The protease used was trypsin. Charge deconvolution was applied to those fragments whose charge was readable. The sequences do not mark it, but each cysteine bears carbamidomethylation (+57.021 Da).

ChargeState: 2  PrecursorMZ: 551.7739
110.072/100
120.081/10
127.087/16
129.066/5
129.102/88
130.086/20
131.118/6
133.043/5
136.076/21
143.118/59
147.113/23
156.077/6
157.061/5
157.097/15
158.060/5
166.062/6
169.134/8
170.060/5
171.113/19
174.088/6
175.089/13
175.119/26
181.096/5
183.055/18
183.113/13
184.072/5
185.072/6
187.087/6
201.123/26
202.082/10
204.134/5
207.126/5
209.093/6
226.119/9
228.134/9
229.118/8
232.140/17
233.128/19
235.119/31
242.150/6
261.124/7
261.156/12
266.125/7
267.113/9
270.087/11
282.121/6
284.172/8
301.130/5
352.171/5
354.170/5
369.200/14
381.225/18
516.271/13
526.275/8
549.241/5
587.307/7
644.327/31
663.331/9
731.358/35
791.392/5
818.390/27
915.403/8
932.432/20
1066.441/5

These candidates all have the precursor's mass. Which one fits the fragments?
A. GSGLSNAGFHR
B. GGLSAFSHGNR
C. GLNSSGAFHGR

GLNSSGAFHGR, choice C.

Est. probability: 99%
Marked peaks: 110.072 Imm-H; 120.081 Imm-F; 129.066 int GA; 143.118 a2; 171.113 b2; 174.088 int NS-CO; 175.119 y1; 184.072 int NS-H2O; 202.082 int NS; 228.134 int LN; 232.140 y2; 352.171 y3-NH3; 369.200 y3; 516.271 y4; 587.307 y5; 644.327 y6; 731.358 y7; 818.390 y8; 915.403 y9-NH3; 932.432 y9